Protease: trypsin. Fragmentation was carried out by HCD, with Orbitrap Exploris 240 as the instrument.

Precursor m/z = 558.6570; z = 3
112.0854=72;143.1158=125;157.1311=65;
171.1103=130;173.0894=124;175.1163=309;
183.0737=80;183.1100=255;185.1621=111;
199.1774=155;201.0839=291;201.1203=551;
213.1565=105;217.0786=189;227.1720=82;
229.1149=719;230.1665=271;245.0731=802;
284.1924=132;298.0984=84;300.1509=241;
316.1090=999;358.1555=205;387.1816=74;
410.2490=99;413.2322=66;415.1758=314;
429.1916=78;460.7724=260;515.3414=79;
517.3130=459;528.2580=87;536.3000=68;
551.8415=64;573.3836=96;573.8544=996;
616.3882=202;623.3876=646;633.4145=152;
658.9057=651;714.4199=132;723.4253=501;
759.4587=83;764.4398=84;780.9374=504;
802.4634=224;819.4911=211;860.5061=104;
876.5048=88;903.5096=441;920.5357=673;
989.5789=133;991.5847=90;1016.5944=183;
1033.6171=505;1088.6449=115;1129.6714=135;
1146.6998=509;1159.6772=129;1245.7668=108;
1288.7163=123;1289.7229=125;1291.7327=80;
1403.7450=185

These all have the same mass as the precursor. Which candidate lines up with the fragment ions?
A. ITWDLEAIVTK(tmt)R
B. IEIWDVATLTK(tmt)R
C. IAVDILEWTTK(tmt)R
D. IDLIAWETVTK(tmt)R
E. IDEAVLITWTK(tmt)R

E (IDEAVLITWTK(tmt)R). Counting the matched b and y ions gives 3 for A, 3 for B, 6 for C, 5 for D and 19 for E.

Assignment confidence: very high, 99%
Fragment annotation: 112.0854 = immonium R-NH3 | 143.1158 = int AV-CO | 171.1103 = int AV | 173.0894 = int EA-CO | 175.1163 = y_1+ | 183.0737 = int EA-H2O | 185.1621 = int VL-CO | 199.1774 = int LI-CO | 201.0839 = int EA | 201.1203 = a_2+ | 213.1565 = int VL | 217.0786 = int DE-CO | 227.1720 = int LI | 229.1149 = b_2+ | 230.1665 = tag ion | 245.0731 = int DE | 284.1924 = int AVL | 298.0984 = int DEA-H2O | 300.1509 = int EAV | 316.1090 = int DEA | 358.1555 = b_3+ | 410.2490 = y_4++ | 413.2322 = int EAVL | 415.1758 = int DEAV | 429.1916 = b_4+ | 460.7724 = y_5++ | 515.3414 = y_2-NH3+ | 517.3130 = y_6++ | 528.2580 = b_5+ | 573.8544 = y_7++ | 616.3882 = y_3-NH3+ | 623.3876 = y_8++ | 633.4145 = y_3+ | 658.9057 = y_9++ | 714.4199 = y_10-H2O++ | 723.4253 = y_10++ | 780.9374 = y_11++ | 802.4634 = y_4-NH3+ | 819.4911 = y_4+ | 903.5096 = y_5-NH3+ | 920.5357 = y_5+ | 1016.5944 = y_6-NH3+ | 1033.6171 = y_6+ | 1129.6714 = y_7-NH3+ | 1146.6998 = y_7+ | 1245.7668 = y_8+